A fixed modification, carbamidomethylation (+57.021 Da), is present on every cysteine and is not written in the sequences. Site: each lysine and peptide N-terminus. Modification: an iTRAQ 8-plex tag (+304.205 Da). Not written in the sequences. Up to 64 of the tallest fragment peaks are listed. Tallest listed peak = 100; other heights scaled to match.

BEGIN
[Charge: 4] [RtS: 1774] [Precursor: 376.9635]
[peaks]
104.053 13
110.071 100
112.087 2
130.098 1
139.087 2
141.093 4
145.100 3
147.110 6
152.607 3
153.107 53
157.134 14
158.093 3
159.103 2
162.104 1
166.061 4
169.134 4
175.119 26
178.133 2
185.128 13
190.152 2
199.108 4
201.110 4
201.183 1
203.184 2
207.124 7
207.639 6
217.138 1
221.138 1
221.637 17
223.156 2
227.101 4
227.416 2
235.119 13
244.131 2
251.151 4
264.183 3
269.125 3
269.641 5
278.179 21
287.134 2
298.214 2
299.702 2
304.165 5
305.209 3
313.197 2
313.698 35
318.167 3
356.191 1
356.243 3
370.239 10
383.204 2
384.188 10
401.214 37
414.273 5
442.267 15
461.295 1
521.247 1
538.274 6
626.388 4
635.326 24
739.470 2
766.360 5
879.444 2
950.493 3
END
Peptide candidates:
* HLALMPHPER 0.99
Mods: only the fixed ones; Formula: C60[13C]7H109N20[15N]O16S; Error: -2.5 ppm; Matched intensity: 76%; Bond coverage: 9 of 9; Measured neutral mass: 1503.825 Da; Order taken from the database: none
Annotated peaks: 175.119 (y1+ +R) | 304.165 (y2+ +E) | 401.214 (y3+ +P) | 201.110 (y3++) | 538.274 (y4+ +H) | 269.641 (y4++) | 635.326 (y5+ +P) | 318.167 (y5++) | 766.360 (y6+ +M) | 879.444 (y7+ +L) | 950.493 (y8+ +A) | 442.267 (b1+ +H) | 221.637 (b1++) | 278.179 (b2++ +L) | 626.388 (b3+ +A) | 313.698 (b3++) | 739.470 (b4+ +L) | 370.239 (b4++) | 158.093 (y1-NH3+) | 287.134 (y2-NH3+) | 383.204 (y3-H2O+) | 384.188 (y3-NH3+) | 521.247 (y4-NH3+) | 414.273 (a1+) | 157.134 (int. LA-CO) | 185.128 (int. LA) | 199.108 (int. PE-CO) | 207.124 (int. PH-CO) | 227.101 (int. PE) | 235.119 (int. PH) | 104.053 (immonium M) | 110.071 (immonium H) | 112.087 (immonium R-NH3) | 305.209 (tag ion)

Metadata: This one is from Capra hircus. Recorded for this sample: strain: Anhui white goat; material: ovary; itraq mix: prepubertal and pubertal ovaries. Protease for the digest: trypsin. Spectrometer: Q Exactive HF.